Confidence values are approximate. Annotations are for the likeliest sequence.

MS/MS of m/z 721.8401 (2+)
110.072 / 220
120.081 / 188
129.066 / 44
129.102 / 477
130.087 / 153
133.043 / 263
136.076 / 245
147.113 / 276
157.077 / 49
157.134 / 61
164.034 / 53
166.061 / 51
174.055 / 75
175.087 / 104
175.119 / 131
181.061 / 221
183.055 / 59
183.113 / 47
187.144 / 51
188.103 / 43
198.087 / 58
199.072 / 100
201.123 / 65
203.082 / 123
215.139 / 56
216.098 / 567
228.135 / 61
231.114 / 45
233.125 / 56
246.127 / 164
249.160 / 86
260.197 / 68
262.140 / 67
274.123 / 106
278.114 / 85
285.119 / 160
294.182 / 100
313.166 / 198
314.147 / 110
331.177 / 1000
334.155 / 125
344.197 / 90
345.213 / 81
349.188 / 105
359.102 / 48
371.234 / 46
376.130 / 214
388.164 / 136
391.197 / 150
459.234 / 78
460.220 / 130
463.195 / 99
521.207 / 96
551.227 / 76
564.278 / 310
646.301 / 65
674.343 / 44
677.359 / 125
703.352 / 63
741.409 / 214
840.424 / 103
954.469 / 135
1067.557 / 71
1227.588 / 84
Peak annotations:
mz,ion
147.113,y1
349.188,y2
564.278,y4
677.359,y5
840.424,y6
954.469,y7
1067.557,y8
1227.588,y9
216.098,b2
376.130,b3
129.102,y1-H2O
130.087,y1-NH3
331.177,y2-H2O
459.234,y3-H2O
460.220,y3-NH3
198.087,b2-H2O
199.072,b2-NH3
359.102,b3-NH3
188.103,a2
388.164,int(C[Carbamidomethyl]LN)
391.197,int(LNY)
551.227,int(C[Carbamidomethyl]LNY)
133.043,Imm-C(cam)
136.076,Imm-Y
Candidate: SQC[Carbamidomethyl]LNYLSQW[Oxidation]K [0.90]
Mods: carbamidomethylation on C3 and oxidation on W10 | Calculated monoisotopic mass: 1441.6660 Da | Matched intensity: 56% | Measured neutral mass: 1441.666 Da | Residues the ladder does not order: S1-Q2, S8-Q9

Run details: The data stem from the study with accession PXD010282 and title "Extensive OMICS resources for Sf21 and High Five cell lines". The study's record names Spodoptera frugiperda and Trichoplusia ni. Sample details: strain: Sf21; material: cells; extract: tryptic peptides, high pH reversed-phase prefractionated; method: MaxQuant Andromeda peak list, HCD FTMS. The digestion used trypsin. Note that fragments of known charge are reported as if singly charged.